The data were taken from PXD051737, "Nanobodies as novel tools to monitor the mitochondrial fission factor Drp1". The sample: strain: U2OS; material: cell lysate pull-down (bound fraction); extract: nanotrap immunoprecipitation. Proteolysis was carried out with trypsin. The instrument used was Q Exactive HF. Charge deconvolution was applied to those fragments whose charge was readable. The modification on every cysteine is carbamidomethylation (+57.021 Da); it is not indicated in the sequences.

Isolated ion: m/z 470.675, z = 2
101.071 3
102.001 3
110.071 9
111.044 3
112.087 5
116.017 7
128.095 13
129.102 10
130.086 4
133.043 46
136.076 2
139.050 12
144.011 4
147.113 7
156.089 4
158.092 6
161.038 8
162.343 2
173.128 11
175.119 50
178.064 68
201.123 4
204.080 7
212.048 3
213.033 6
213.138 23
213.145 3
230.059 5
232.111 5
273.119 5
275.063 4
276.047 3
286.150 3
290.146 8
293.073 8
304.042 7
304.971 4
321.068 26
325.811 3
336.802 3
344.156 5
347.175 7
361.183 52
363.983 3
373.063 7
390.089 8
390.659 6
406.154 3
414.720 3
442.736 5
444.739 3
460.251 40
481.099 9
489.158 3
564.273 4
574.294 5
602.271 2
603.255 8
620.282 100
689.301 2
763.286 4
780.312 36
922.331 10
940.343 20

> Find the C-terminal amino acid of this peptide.
Arginine, written R.

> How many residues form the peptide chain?
7 residues long.

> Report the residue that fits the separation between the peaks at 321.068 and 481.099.
gap=160.031; residue=cysteine (C) with carbamidomethylation; residue mass=160.031

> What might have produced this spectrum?
CCCVADR (confidence 0.99)

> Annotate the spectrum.
imm(R-17) = 112.087, a(1) = 133.043, y(1)-17 = 158.092, y(1) = 175.119, y(2)-17 = 273.119, y(2) = 290.146, a(2) = 293.073, b(2) = 321.068, y(3)-17 = 344.156, y(3) = 361.183, y(6)^2 = 390.659, y(4) = 460.251, b(3) = 481.099, y(5)-18 = 602.271, y(5)-17 = 603.255, y(5) = 620.282, y(6)-17 = 763.286, y(6) = 780.312, parent = 940.343

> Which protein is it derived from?
Succinate dehydrogenase [ubiquinone] flavoprotein subunit, mitochondrial (SDHA, P31040), residues 189 to 195.

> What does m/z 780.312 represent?
You are looking at y(6) at m/z 780.312, which corresponds to the last 6 residues (CCVADR), charge 1+.